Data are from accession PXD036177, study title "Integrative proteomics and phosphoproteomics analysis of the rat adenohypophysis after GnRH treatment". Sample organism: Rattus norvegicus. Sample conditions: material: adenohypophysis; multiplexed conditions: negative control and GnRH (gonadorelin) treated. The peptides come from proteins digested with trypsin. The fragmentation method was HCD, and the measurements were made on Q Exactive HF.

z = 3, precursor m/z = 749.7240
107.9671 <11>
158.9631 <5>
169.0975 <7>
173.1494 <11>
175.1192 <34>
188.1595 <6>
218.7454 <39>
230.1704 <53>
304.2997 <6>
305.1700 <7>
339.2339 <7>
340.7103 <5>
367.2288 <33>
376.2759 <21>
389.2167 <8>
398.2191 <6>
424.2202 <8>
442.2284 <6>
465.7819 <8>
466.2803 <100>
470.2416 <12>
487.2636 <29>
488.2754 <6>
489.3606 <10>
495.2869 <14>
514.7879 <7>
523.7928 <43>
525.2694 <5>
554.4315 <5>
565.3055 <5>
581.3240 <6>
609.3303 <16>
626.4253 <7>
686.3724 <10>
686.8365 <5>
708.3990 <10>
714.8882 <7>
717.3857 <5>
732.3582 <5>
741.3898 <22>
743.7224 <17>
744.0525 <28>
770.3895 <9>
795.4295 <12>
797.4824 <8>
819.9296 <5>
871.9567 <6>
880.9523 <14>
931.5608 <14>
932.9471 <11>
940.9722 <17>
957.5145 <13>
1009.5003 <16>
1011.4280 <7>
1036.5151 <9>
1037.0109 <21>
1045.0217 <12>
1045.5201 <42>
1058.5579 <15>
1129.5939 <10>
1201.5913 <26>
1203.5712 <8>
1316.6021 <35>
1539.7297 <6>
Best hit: [+229.1629]-HQNVSYQDDSK[+229.1629]PSQR [0.99]
Modifications: a TMT 6/10/11-plex tag on the N-terminus and a TMT 6/10/11-plex tag on K11 | Molecular formula: C89[13C]8H153N27[15N]2O32 | Intensity explained: 60% | Cleavages seen: 9 of 14 | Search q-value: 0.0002 | Order not shown by the fragments: Y6-D8, S10-K11, P12-Q14
Assignments: {"y1": 175.1192, "tag ion": 230.1704, "b3^2+": 305.1700, "a1": 339.2339, "b1": 367.2288, "b5-H2O^2+": 389.2167, "b5^2+": 398.2191, "y6^2+": 466.2803, "y4-NH3": 470.2416, "y4": 487.2636, "b2": 495.2869, "y7-H2O^2+": 514.7879, "y7^2+": 523.7928, "b3": 609.3303, "b4": 708.3990, "parent-H2O^3+": 743.7224, "parent-NH3^3+": 744.0525, "y11^2+": 770.3895, "b5": 795.4295, "y12^2+": 819.9296, "b11-H2O^2+": 871.9567, "b11^2+": 880.9523, "y6": 931.5608, "y14^2+": 940.9722, "b14^2+": 1037.0109, "b8": 1201.5913, "b9": 1316.6021}